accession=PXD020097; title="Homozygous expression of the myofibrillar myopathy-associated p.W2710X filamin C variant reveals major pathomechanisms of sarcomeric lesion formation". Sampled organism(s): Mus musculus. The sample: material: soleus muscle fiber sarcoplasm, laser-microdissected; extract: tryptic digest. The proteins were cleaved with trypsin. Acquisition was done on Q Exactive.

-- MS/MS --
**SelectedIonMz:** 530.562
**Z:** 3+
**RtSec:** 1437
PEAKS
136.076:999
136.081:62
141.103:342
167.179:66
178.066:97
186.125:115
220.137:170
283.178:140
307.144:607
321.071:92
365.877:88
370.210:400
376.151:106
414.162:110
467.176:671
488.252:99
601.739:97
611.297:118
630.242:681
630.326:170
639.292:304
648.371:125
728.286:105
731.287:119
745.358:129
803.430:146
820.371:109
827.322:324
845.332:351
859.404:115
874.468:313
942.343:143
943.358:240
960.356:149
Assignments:
307.144 → y2
467.176 → y3
630.242 → y4
731.287 → y5
845.332 → y7
960.356 → y8
186.125 → b1
283.178 → b2
370.210 → b3
630.326 → b5
745.358 → b6
859.404 → b8
827.322 → y7-H2O
414.162 → y7-H2O++
942.343 → y8-H2O
601.739 → y10-H2O++
321.071 → internal C[Carbamidomethyl]C[Carbamidomethyl]
376.151 → internal PYD
136.076 → imm(Y)
ID: [Carbamidomethyl]-KPSPYDGGTYC[Carbamidomethyl]C[Carbamidomethyl]K
How sure: 0.85
Alternatives: K[Carbamidomethyl]PSPYDGGTYC[Carbamidomethyl]C[Carbamidomethyl]K (0.05)
Same sequence; the site is what is uncertain.
PTMs: carbamidomethylation on the N-terminus, carbamidomethylation on C11 and carbamidomethylation on C12
Chemical formula: C67H100N18O23S2
Cleavages seen: 9 of 12
Organism: Mus musculus
Measured neutral mass: 1588.664 Da